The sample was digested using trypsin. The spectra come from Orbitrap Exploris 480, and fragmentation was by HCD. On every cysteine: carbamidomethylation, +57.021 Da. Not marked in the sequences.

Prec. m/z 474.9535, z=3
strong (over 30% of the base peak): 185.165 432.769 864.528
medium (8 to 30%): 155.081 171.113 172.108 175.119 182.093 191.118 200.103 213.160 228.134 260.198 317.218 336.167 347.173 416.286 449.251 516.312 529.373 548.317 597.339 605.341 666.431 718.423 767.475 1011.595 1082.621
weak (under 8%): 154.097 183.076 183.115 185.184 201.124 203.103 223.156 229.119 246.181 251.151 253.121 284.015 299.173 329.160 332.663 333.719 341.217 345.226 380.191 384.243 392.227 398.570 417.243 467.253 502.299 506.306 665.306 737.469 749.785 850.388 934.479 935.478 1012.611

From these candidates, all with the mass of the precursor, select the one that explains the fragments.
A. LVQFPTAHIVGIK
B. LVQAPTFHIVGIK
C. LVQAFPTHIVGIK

It is C, LVQAFPTHIVGIK. Matches among the b and y ions: 10 for A, 11 for B and 15 for C.

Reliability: confident
Interpreted peaks:
mz,ion
171.113,internal GI
172.108,internal QA-CO
185.165,a2
200.103,internal QA
213.160,b2
223.156,internal HI-CO
228.134,internal VQ
251.151,internal HI
260.198,y2
299.173,internal VQA
317.218,y3
333.719,y6^2
336.167,internal PTH
341.217,b3
347.173,internal QAF
384.243,y7^2
416.286,y4
432.769,y8^2
449.251,internal PTHI
506.306,y9^2
529.373,y5
548.317,internal PTHIV
597.339,y11-NH3^2
605.341,internal PTHIVG
666.431,y6
767.475,y7
864.528,y8
1011.595,y9
1082.621,y10